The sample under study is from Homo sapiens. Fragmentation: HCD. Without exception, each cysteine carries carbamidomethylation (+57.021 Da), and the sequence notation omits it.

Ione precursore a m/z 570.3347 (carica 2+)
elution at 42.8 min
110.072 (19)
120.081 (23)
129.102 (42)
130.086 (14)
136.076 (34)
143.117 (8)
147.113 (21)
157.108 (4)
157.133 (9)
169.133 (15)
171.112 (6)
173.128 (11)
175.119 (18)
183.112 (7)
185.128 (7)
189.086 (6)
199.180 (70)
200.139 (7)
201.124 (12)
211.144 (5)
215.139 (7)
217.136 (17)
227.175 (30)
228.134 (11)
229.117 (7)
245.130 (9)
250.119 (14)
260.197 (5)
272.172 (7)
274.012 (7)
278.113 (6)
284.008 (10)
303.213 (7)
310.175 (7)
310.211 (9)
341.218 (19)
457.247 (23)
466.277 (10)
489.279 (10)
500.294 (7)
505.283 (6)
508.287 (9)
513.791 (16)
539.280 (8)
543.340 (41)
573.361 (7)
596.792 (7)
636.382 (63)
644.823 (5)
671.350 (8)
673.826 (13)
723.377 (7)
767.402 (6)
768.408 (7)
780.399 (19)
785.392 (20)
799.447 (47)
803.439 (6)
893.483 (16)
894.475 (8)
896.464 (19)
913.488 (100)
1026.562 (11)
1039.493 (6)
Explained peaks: 147.113: y1+ +K | 303.213: y2+ +R | 466.277: y3+ +Y | 636.382: y5+ +GL | 799.447: y6+ +Y | 913.488: y7+ +N | 457.247: y7++ | 513.791: y8++ +L | 227.175: b2+ +LL | 341.218: b3+ +N | 129.102: y1-H2O+ | 130.086: y1-NH3+ | 896.464: y7-NH3+ | 199.180: a2+ | 143.117: internal GL-CO | 171.112: internal GL | 200.139: internal LN-CO | 228.134: internal LN | 250.119: internal NY-CO | 278.113: internal NY | 136.076: immonium Y
Peptide call: LLNYGLYRK
Probability: 0.99
Modifications: none
Monoisotopic mass: 1138.6499 Da
Error: +4.4 ppm
Explained intensity: 56%
Cleavages seen: 7 of 8
Precursor neutral mass: 1138.655 Da
Residues whose order the peaks leave open: G5-L6